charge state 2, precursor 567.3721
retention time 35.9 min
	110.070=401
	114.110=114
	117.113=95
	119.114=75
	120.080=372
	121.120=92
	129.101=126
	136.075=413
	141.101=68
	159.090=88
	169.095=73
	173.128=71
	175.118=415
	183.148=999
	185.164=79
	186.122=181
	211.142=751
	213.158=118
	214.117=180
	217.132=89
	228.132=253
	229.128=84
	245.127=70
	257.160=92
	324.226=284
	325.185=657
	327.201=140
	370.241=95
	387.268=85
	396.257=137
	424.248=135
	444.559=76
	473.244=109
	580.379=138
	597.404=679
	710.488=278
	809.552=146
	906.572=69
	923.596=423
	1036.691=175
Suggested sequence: PLNVIPILVR, probability 99%
Chemical formula: C54H96N14O12 | Monoisotopic mass: 1132.7332 Da | Bonds covered: 6 of 9 | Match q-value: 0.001 | Observed mass: 1132.730 Da | Stretches of unproven order: P1-L2, P6-I7, L8-V9
Peak identities:
183.15	a2
211.14	b2
597.40	y5
325.19	b3
923.60	y8
175.12	y1
324.23	internal IPI
710.49	y6
228.13	internal LN
186.12	internal NV-CO
214.12	internal NV
809.55	y7
327.20	internal LNV
580.38	y5-NH3
396.26	a4
424.25	b4
213.16	internal VI
370.24	y3-NH3
257.16	y2-NH3
387.27	y3
185.16	internal VI-CO
906.57	y8-NH3

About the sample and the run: The study's record names Rattus norvegicus and Clonorchis sinensis. The sample: time: adult stage. Protease for the digest: trypsin. Instrument = LTQ Orbitrap Elite.